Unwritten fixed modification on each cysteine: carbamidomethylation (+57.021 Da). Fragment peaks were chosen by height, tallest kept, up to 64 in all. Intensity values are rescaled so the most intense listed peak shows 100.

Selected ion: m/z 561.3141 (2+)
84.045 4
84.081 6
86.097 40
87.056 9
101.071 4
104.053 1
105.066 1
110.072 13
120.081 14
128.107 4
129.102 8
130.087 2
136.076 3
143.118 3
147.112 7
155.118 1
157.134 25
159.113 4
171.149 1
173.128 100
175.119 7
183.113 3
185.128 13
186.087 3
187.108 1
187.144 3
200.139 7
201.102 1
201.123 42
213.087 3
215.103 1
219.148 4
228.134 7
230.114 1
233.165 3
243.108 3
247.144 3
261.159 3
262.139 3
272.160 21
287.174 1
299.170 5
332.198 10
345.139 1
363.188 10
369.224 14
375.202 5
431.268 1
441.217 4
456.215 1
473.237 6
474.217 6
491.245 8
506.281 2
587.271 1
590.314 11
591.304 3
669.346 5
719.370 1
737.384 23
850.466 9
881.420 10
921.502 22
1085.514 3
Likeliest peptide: SIAIFVQTDK, 0.85; alternatively SLAIFVQTDK, 0.15
I/L variants: identical fragment masses.
Mods: none
Formula: C51H84N12O16
Calculated mass: 1120.6128 Da
Explained intensity: 79%
Backbone bonds with an ion: 8 of 9
Measured neutral mass: 1120.614 Da
Stretches of unproven order: S1-I2
Peak annotations (best match): y1 at 147.112, y2 at 262.139, y3 at 363.188, y4 at 491.245, y5 at 590.314, y6 at 737.384, y7 at 850.466, y8 at 921.502, b2 at 201.123, b3 at 272.160, y1-H2O at 129.102, y1-NH3 at 130.087, y4-H2O at 473.237, y4-NH3 at 474.217, y6-H2O at 719.370, b2-H2O at 183.113, a2 at 173.128, int. IA-CO at 157.134, int. IA at 185.128, int. VQ-CO at 200.139, int. FV-CO at 219.148, int. VQ at 228.134, int. QT at 230.114, int. IF-CO at 233.165, int. FV at 247.144, int. IF at 261.159, int. AIF at 332.198, int. QTD at 345.139, int. FVQ at 375.202, int. AIFV at 431.268, imm Q-NH3 at 84.045, imm K-NH3 at 84.081, imm L/I at 86.097, imm Q at 101.071, imm F at 120.081

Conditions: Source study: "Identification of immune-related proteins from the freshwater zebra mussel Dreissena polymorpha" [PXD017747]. Taxon: Dreissena polymorpha. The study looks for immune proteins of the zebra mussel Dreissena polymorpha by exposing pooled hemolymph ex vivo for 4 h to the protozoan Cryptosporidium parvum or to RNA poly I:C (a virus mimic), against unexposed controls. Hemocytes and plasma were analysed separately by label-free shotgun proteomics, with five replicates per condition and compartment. enzyme=trypsin. Instrument for these spectra: Q Exactive HF.